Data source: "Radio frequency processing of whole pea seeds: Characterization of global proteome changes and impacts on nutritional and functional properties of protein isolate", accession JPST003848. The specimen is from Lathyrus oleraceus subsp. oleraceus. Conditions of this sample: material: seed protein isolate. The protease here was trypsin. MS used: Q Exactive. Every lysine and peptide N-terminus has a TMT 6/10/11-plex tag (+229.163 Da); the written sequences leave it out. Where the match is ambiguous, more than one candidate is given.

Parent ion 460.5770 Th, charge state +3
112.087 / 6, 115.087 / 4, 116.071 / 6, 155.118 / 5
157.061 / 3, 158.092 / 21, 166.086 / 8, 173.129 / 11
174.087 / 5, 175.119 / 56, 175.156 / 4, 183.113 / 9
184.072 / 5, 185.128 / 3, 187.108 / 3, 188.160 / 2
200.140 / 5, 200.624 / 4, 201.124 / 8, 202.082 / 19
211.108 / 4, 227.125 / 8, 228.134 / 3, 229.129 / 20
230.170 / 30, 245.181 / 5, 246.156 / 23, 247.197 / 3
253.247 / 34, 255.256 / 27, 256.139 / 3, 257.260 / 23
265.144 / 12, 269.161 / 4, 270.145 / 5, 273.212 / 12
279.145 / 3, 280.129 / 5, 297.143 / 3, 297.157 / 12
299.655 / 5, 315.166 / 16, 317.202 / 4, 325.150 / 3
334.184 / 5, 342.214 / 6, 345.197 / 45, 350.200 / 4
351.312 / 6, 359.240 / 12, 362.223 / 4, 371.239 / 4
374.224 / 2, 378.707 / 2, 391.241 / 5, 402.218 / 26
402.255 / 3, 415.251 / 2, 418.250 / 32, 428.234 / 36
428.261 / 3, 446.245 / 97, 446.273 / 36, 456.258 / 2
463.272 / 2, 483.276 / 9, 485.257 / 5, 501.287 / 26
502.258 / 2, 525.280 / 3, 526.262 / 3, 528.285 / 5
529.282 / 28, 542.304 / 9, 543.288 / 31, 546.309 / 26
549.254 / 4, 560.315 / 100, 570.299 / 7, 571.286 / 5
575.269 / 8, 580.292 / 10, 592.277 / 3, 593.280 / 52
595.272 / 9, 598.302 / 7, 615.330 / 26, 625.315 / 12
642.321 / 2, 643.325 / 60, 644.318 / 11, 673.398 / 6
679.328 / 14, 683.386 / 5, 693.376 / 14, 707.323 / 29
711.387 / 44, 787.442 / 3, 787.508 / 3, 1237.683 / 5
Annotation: 175.119 y(1)+, 246.156 y(2)+, 359.240 y(3)+, 446.273 y(4)+, 560.315 y(5)+, 673.398 y(6)+, 787.442 y(7)+, 345.197 b(1)+, 446.245 b(2)+, 593.280 b(3)+, 707.323 b(4)+, 158.092 y(1)-NH3+, 229.129 y(2)-NH3+, 342.214 y(3)-NH3+, 428.261 y(4)-H2O+, 542.304 y(5)-H2O+, 543.288 y(5)-NH3+, 428.234 b(2)-H2O+, 529.282 b(3)-CH4SO+, 575.269 b(3)-H2O+, 643.325 b(4)-CH4SO+, 317.202 a(1)+, 418.250 a(2)+, 679.328 a(4)+, 173.129 internal SL-CO, 174.087 internal NS-CO, 183.113 internal SL-H2O, 184.072 internal NS-H2O, 185.128 internal LA, 200.140 internal NI-CO, 201.124 internal SL, 202.082 internal NS, 228.134 internal NI, 297.157 internal INS-H2O, 315.166 internal INS, 112.087 R-NH3 immonium, 230.170 whole tag
Assignment: DTM(+15.99)NINSLAR - 99%
Modified residues: oxidation on M3; Molecular formula: C53[13C]4H99N16[15N]O20S; Bond coverage: 9 of 9; Observed mass: 1378.709 Da